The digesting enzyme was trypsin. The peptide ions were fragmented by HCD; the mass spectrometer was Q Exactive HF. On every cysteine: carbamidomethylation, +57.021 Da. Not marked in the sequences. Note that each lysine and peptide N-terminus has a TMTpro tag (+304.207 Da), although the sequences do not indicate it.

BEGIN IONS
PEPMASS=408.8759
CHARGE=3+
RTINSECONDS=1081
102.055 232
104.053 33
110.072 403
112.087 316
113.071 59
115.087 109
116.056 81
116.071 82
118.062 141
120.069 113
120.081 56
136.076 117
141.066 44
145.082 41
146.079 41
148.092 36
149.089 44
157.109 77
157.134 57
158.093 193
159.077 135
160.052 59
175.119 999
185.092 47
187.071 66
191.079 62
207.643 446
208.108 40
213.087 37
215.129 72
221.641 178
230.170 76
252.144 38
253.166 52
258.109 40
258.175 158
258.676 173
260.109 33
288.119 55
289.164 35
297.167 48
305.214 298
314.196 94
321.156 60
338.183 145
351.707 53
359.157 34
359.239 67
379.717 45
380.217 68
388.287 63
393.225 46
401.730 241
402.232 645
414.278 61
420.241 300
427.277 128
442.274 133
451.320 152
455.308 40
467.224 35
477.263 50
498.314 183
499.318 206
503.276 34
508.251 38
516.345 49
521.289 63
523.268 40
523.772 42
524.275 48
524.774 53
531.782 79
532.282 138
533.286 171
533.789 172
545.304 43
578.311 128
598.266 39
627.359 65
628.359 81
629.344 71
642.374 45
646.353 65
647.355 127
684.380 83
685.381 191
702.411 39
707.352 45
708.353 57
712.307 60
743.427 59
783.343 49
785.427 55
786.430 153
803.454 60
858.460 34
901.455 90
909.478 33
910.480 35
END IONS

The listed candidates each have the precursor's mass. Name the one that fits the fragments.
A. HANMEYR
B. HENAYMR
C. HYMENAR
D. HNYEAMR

It's A: HANMEYR.

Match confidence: very high
Fragment matches:
- y1, 175.119
- H immonium, 110.072
- R-17 immonium, 112.087
- whole tag, 305.214
- E immonium, 102.055
- y1-17, 158.093
- b1^2, 221.641
- y2, 338.183
- b1, 442.274
- Y immonium, 136.076
- y1-18, 157.109
- b3, 627.359
- a1, 414.278
- y2-17, 321.156
- y5, 712.307
- y6, 783.343
- y4, 598.266
- y3, 467.224
- M immonium, 104.053